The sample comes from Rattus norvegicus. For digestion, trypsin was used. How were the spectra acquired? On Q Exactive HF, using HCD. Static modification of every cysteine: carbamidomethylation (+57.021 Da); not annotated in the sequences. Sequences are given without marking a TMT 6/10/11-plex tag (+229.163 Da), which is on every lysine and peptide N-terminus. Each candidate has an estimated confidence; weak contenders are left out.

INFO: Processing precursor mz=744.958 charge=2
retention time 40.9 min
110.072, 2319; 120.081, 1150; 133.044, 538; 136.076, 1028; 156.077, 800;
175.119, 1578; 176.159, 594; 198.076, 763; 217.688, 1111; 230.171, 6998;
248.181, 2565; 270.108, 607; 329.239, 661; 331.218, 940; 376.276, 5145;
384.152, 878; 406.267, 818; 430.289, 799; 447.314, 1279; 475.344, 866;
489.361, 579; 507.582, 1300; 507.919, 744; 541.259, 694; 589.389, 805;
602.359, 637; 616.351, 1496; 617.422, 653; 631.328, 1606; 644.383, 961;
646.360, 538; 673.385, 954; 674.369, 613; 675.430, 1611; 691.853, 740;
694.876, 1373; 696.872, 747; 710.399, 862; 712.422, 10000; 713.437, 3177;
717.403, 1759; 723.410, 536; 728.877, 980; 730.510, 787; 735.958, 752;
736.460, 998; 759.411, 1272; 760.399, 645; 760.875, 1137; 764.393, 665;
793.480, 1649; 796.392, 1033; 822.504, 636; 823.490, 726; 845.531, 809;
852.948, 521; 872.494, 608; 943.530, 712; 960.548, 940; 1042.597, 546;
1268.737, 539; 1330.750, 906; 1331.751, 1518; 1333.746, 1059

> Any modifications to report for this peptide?
Nope.

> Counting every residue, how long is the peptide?
It has 10 residues.

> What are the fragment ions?
* 230.171 = intact tag
* 331.218 = b1+
* 376.276 = y1+
* 430.289 = b2+
* 447.314 = y2+
* 617.422 = y4+
* 644.383 = b4+
* 730.510 = y5+
* 735.958 = p-H2O++
* 736.460 = p-H2O++ 13C
* 759.411 = b5+
* 845.531 = y6+
* 872.494 = b6+
* 943.530 = b7+
* 960.548 = y7+
* 1042.597 = b8+

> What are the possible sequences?
TVVDDIAVAK
ID confidence: near certain

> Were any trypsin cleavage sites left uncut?
No site was missed.

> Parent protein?
Alcohol dehydrogenase 1 (Adh1, P06757), residues 152 to 161; it is shared, with other genes numbering 3.

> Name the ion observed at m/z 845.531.
The ion y6+ gives the peak at m/z 845.531; it corresponds to the last 6 residues (DIAVAK), charge 1+.